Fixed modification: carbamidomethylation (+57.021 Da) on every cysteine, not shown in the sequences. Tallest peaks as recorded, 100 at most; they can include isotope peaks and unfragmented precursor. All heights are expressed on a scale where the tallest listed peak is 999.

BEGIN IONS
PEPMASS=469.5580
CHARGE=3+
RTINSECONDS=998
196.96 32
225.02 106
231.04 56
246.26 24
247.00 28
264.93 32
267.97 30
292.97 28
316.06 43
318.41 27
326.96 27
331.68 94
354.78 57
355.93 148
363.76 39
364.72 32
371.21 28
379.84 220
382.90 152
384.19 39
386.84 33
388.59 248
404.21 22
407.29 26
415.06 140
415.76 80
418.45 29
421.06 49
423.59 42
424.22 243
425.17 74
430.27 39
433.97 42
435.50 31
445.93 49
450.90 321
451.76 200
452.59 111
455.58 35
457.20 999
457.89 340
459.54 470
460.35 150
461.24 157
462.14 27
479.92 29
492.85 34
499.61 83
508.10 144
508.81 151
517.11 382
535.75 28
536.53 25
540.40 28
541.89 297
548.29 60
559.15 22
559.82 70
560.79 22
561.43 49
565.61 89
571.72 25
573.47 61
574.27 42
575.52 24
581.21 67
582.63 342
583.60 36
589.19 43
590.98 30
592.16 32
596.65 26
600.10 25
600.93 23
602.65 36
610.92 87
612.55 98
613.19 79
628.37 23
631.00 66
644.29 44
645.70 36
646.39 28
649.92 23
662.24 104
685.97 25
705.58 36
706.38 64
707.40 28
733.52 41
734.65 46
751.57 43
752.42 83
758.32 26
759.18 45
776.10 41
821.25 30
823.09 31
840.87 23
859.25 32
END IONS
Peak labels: 225.02 (b2-H2O), 246.26 (y2), 331.68 (y7^2+), 379.84 (y8-H2O^2+), 388.59 (y8^2+), 404.21 (y4), 424.22 (y9^2+), 450.90 (y10-H2O^2+), 459.54 (y10^2+), 461.24 (y5), 462.14 (y5 iso1), 517.11 (y11^2+), 548.29 (y6), 582.63 (y12^2+), 662.24 (y7)
Possible identities:
1. EIMDAANNSGASVK: confident, 99%
Molecular formula: C56H95N17O23S; Theoretical neutral mass: 1405.6507 Da; Precursor mass error: +1.0 ppm; Explained intensity: 32%; Cleavages seen: 10 of 13; Species: Trichococcus patagoniensis; Measured neutral mass: 1405.652 Da; Stretches of unproven order: E1-I2, A11-S12, V13-K14

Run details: The specimen is from Trichococcus patagoniensis. Recorded for this sample: strain: DSM 18806T; material: cells; treatment: growth at 30 °C; extract: French press lysate, in-gel tryptic digest; fraction: gel slice d. Digestion enzyme: trypsin. MS/MS on LTQ Orbitrap, fragmentation by CID. Expect fragment mass errors of up to 0.5 m/z.